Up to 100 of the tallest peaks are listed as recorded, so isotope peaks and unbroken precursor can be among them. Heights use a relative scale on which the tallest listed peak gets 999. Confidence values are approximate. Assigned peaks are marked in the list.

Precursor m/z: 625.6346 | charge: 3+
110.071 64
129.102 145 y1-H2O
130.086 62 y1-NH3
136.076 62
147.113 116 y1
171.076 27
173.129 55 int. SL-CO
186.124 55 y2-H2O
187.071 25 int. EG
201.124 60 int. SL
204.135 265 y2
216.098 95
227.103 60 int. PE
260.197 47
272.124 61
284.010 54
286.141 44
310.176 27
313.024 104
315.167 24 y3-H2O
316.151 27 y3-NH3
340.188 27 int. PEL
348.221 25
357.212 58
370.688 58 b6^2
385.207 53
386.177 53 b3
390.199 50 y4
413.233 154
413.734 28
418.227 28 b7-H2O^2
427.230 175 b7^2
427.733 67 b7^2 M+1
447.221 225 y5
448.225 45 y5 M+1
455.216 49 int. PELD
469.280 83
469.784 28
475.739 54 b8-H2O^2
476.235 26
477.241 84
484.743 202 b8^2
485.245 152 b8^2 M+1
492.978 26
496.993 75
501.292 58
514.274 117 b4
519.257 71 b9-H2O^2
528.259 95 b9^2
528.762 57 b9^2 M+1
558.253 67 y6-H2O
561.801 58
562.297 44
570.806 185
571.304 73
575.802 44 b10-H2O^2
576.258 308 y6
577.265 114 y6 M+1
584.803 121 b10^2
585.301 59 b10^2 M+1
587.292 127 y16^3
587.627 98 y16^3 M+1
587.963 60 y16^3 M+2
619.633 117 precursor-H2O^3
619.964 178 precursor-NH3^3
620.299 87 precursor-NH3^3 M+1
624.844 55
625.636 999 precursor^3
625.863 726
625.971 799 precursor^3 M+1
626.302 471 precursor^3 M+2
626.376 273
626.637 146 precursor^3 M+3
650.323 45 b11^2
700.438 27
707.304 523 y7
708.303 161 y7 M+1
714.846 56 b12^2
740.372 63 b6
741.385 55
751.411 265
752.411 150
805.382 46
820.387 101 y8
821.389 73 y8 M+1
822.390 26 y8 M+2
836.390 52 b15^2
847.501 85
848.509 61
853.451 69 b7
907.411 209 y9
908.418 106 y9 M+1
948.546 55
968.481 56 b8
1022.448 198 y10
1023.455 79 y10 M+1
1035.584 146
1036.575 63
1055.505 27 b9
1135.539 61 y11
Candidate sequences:
- DNRKPELDSLMEGGEGK - secure, 99%
Chemical formula: C76H127N23O30S | Theoretical neutral mass: 1873.8840 Da | Precursor error: -1.1 ppm | Bonds covered: 13 of 16 | Species: Homo sapiens | Observed mass: 1873.882 Da | Order not fixed by the main ion series: N2-R3, P5-E6, G14-E15

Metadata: The origin of the sample is Homo sapiens. The digest was prepared with trypsin. Ion dissociation was performed by HCD.